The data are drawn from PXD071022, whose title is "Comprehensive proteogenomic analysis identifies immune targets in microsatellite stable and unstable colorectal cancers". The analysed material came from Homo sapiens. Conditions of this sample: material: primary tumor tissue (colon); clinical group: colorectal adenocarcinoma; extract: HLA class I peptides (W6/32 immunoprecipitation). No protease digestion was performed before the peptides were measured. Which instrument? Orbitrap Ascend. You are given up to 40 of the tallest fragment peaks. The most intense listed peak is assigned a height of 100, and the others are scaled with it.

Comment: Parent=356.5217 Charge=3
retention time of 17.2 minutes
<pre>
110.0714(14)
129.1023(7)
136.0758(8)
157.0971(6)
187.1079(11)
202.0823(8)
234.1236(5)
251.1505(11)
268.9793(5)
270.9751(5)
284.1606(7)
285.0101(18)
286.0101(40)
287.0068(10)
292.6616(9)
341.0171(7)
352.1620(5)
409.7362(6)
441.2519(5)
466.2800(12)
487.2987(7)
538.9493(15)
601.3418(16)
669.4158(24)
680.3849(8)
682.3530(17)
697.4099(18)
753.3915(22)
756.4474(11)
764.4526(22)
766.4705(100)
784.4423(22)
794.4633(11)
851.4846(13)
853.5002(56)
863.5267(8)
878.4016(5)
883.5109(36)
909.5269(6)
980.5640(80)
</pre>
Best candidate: ISNATDRKY - 90%
Calculated mass: 1066.5407 Da | Intensity explained: 9% | Residues whose order the peaks leave open: I1-N3, T5-D6, R7-Y9
Assignments: 753.3915 y6 | 682.3530 y5 | 466.2800 y3 | 136.0758 imm Y
Another precursor seems to contribute: SPIRSRSPPA, 3+, precursor 356.54. Ions: 187.1079 y2 | 284.1606 y3 | 697.4099 b6 | 784.4423 b7 | 883.5109 y8 | 980.5640 y9